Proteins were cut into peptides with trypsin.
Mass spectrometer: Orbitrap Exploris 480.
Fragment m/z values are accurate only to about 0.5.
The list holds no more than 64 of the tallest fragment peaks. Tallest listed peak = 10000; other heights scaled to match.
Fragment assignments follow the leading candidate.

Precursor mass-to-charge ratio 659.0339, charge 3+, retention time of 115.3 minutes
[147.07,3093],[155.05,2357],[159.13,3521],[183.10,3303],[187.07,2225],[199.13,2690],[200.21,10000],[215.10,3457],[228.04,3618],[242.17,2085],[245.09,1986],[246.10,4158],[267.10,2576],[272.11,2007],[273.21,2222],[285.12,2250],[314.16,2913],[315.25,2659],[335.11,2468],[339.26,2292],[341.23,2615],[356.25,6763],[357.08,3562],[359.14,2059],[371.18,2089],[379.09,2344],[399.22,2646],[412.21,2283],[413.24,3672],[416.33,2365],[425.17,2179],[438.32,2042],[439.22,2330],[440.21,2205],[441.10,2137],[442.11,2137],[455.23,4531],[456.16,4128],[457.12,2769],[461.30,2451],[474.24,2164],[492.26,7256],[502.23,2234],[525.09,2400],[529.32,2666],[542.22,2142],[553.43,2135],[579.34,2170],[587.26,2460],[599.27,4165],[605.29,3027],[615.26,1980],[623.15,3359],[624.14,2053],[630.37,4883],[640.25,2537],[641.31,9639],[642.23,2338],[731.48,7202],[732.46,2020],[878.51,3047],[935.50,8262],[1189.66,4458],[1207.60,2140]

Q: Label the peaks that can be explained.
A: 147.07 [y1] | 200.21 [a2] | 228.04 [b2 or y2-H2O] | 246.10 [y2] | 341.23 [y3-H2O] | 356.25 [b3] | 359.14 [y3] | 399.22 [y4-NH3] | 416.33 [y4] | 455.23 [b4] | 461.30 [b10-H2O^2+] | 529.32 [y5] | 623.15 [b13^2+] | 630.37 [y6] | 731.48 [y7] | 732.46 [y7 isotope] | 878.51 [y8] | 935.50 [y9] | 1207.60 [y13]

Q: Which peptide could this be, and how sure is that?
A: NLQVVDVGGGTGFTTLGIVK
Reliability: very strong, 99%
Other possibilities: none